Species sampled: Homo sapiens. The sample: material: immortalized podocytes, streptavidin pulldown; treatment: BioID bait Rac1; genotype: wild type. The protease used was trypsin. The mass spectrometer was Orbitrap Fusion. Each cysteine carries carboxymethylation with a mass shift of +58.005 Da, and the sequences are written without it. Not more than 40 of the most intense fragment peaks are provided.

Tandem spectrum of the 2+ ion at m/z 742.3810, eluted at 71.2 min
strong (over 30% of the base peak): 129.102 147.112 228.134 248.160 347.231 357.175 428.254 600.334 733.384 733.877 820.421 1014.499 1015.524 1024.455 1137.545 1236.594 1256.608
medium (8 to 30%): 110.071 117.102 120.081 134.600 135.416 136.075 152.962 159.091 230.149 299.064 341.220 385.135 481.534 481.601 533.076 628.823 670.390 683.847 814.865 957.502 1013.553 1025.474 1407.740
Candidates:
* VQELGHGCAALVTK | very strong, 99%
Formula: C63H106N18O21S | Calculated mass: 1482.7501 Da | Error: -1.8 ppm | Explained intensity: 62% | Source protein: Talin-1 (TLN1, Q9Y490) | Location: 1920-1933 | Protein's organism: Homo sapiens
Ion assignments:
| m/z | ion |
|---|---|
| 248.160 | y2 |
| 228.134 | b2 |
| 357.175 | b3 |
| 1014.499 | y10 |
| 1024.455 | b10 |
| 820.421 | y8 |
| 733.877 | precursor-NH3++ |
| 1236.594 | b12 |
| 1137.545 | b11 |
| 129.102 | y1-H2O |
| 347.231 | y3 |
| 733.384 | precursor-H2O++ |
| 147.112 | y1 |
| 1256.608 | y12 |
| 628.823 | y12++ |
| 230.149 | y2-H2O |
| 683.847 | y13-H2O++ |
| 110.071 | imm H |